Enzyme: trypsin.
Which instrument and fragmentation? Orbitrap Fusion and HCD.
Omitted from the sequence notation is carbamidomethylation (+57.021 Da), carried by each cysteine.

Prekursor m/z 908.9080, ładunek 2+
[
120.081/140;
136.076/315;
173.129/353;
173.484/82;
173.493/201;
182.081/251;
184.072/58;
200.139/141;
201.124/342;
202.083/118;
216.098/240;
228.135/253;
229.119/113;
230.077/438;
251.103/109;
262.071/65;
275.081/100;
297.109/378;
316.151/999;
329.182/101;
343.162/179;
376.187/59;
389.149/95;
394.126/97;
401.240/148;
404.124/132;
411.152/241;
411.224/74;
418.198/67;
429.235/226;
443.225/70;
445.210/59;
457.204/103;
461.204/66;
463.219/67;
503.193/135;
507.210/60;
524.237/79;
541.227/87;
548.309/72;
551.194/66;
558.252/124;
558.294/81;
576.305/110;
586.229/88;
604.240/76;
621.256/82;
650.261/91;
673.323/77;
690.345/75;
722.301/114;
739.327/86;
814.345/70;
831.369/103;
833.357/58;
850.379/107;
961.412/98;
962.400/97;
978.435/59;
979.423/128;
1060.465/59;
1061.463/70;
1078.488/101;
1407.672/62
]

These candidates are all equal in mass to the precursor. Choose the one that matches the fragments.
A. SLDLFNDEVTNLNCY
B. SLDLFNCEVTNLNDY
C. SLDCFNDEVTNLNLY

Pick B, SLDLFNCEVTNLNDY. b and y ions matched to peaks: 6 for A, 13 for B and 3 for C.

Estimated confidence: near certain
Identified fragments:
120.081  imm F
136.076  imm Y
173.129  a2
182.081  y1
200.139  internal-NL-28
201.124  b2
202.083  internal-ND-28
216.098  internal-TN
228.135  internal-NL
229.119  internal-LD
230.077  internal-ND
275.081  internal-NC
297.109  y2
316.151  b3
329.182  internal-TNL
343.162  internal-LND
376.187  internal-DLF
389.149  internal-CEV
394.126  y3-17
401.240  a4
404.124  internal-NCE
411.152  y3
411.224  b4-18
429.235  b4
443.225  internal-TNLN
457.204  internal-NLND
503.193  internal-NCEV
507.210  y4-17
524.237  y4
548.309  a5
551.194  internal-FNCE
558.294  b5-18
576.305  b5
621.256  y5-17
673.323  b6-17
690.345  b6
722.301  y6-17
739.327  y6
833.357  b7-17
850.379  b7
961.412  b8-18
962.400  b8-17
979.423  b8
1061.463  b9-17
1078.488  b9